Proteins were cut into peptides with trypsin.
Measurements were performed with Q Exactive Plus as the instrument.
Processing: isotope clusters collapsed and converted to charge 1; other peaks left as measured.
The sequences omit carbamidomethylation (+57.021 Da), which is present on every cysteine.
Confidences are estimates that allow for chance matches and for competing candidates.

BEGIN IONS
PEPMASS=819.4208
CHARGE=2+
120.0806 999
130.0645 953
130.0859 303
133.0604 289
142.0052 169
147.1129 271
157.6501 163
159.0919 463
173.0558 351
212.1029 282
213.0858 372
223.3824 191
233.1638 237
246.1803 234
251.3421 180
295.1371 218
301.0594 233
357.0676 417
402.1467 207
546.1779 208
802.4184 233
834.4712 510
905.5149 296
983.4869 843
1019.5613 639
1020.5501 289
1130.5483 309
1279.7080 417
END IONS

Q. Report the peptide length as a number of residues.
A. The peptide is 15 residues long.

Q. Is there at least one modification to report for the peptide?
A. Yes. Reportable: oxidation on M3.

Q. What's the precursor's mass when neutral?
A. It comes to 1636.827 Da, via (m/z − 1.00728) × 2.

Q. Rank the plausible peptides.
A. NPM[+15.9949]FLNAAGVFDVVK (confidence 0.99)

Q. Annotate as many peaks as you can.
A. 120.0806 is Imm-F; 1019.5613 is y10; 834.4712 is y8; 1279.7080 is y12; 130.0859 is y1-NH3; 905.5149 is y9; 212.1029 is b2; 147.1129 is y1; 246.1803 is y2

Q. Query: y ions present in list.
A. y1, y2, y8, y9, y10 and y12.